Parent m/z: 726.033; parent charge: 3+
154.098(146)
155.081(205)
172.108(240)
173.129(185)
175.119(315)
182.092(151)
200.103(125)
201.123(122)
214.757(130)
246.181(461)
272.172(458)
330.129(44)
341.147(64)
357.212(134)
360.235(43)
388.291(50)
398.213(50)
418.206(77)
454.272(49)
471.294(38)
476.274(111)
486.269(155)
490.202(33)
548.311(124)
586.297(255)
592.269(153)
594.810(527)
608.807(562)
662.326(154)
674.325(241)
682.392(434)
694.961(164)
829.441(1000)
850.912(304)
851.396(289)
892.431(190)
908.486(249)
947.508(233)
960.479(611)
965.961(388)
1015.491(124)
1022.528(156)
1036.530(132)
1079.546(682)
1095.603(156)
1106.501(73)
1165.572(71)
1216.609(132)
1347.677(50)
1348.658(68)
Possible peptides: {"SIERPVPENGHMGPAQTEVK": "99%"}
Elemental formula: C92H150N28O31S
Calculated mass: 2175.0743 Da
Intensity explained: 63%
Bond coverage: 11 of 19
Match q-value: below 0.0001
Organism: Mus musculus
Residues the ladder does not order: S1-I2, E3-R4, P5-V6, P7-E8, G13-Q16, T17-E18
Fragment matches: 155.081: GP internal | 172.108: AQ-CO internal | 173.129: a2 | 200.103: AQ internal | 201.123: b2 | 246.181: y2 | 341.147: PEN internal | 357.212: y3-H2O | 476.274: y4 | 486.269: b4 | 608.807: b11++ | 674.325: b12++ | 682.392: b6 | 829.441: y8 | 850.912: b16++ | 892.431: b17-H2O++ | 908.486: b8 | 960.479: y9 | 965.961: b18++ | 1015.491: b19++ | 1022.528: b9 | 1079.546: b10 | 1216.609: b11

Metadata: Sample species: Mus musculus. Conditions of this sample: material: nuclear extract; extract: GFP-trap immunoprecipitate. Protein cleavage by trypsin. Instrument and fragmentation method: Q Exactive HF-X, HCD.